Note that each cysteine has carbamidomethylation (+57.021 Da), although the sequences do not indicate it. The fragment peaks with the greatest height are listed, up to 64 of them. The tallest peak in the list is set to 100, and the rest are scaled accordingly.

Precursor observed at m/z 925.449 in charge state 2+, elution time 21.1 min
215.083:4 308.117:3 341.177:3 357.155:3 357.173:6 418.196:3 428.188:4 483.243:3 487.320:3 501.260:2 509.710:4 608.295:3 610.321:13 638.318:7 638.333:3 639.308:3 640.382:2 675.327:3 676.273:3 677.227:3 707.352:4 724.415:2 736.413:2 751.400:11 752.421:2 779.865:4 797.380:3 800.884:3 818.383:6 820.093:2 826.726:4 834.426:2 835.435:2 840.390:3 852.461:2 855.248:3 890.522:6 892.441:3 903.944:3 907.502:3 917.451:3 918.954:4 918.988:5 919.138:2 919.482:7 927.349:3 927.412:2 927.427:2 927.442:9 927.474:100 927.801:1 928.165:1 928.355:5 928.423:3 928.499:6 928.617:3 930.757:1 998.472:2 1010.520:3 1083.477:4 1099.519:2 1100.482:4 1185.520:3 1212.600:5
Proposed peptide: TISQAHITASMTMTTQK (90%)
Elemental formula: C76H132N22O27S2
Theoretical neutral mass: 1848.9074 Da
Explained intensity: 15%
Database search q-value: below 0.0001
Precursor neutral mass: 1848.883 Da
Peak identities: b5 = 501.26 | b6 = 638.33 | y12^2+ = 675.33 | b7 = 751.40 | b15-NH3^2+ = 779.87 | y15^2+ = 818.38 | b8-NH3 = 835.44 | y7 = 840.39 | b8 = 852.46 | y8 = 927.43 | y9 = 998.47 | b10 = 1010.52 | y10 = 1099.52 | y11 = 1212.60

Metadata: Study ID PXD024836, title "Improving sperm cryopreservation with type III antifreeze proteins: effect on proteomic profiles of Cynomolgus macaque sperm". Proteolysis was carried out with trypsin. The mass spectrometer was timsTOF Pro.